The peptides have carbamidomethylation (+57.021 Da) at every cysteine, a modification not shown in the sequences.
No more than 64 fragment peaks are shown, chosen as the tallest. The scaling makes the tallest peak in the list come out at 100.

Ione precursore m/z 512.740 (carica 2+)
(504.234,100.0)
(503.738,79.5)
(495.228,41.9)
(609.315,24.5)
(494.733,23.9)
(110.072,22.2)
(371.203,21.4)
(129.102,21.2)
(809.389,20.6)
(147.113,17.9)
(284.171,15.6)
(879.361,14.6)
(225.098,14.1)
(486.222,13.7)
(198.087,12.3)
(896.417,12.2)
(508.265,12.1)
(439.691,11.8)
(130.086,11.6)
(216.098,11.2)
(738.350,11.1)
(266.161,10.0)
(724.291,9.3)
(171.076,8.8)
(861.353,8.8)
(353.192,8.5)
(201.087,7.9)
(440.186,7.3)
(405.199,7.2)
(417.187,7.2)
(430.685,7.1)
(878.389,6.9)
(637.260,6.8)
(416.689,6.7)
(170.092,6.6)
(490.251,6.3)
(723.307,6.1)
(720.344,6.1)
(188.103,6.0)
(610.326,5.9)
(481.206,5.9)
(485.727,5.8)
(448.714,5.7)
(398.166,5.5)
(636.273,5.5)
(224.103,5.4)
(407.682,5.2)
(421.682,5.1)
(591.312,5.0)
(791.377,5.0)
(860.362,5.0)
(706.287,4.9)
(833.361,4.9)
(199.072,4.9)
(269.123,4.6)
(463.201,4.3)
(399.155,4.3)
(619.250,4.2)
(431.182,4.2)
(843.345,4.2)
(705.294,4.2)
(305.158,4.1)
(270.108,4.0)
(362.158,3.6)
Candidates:
  QSAETHSHK 0.90
Mods: none
Formula: C41H65N15O16
Explained intensity: 74%
Backbone bonds with an ion: 8 of 8
Taxon: Homo sapiens
Assigned peaks: 110.072 -> imm(H); 129.102 -> y1-H2O+; 130.086 -> y1-NH3+; 147.113 -> y1+; 188.103 -> a2+; 198.087 -> b2-H2O+; 199.072 -> b2-NH3+; 201.087 -> internal AE; 216.098 -> b2+; 225.098 -> internal HS; 266.161 -> y2-H2O+; 269.123 -> b3-H2O+; 270.108 -> b3-NH3+; 284.171 -> y2+; 305.158 -> y5++; 353.192 -> y3-H2O+; 362.158 -> b7-H2O++; 371.203 -> y3+; 398.166 -> b4-H2O+; 399.155 -> b4-NH3+; 405.199 -> y7++; 430.685 -> b8-H2O++; 431.182 -> b8-NH3++; 439.691 -> b8++; 448.714 -> y8++; 463.201 -> internal THSH; 490.251 -> y4-H2O+; 503.738 -> p-H2O++; 504.234 -> p-NH3++; 508.265 -> y4+; 609.315 -> y5+; 636.273 -> b6-H2O+; 637.260 -> b6-NH3+; 720.344 -> y6-H2O+; 723.307 -> b7-H2O+; 724.291 -> b7-NH3+; 738.350 -> y6+; 791.377 -> y7-H2O+; 809.389 -> y7+; 860.362 -> b8-H2O+; 861.353 -> b8-NH3+; 896.417 -> y8+

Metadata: The analysed material came from Homo sapiens. Fragmentation used: HCD.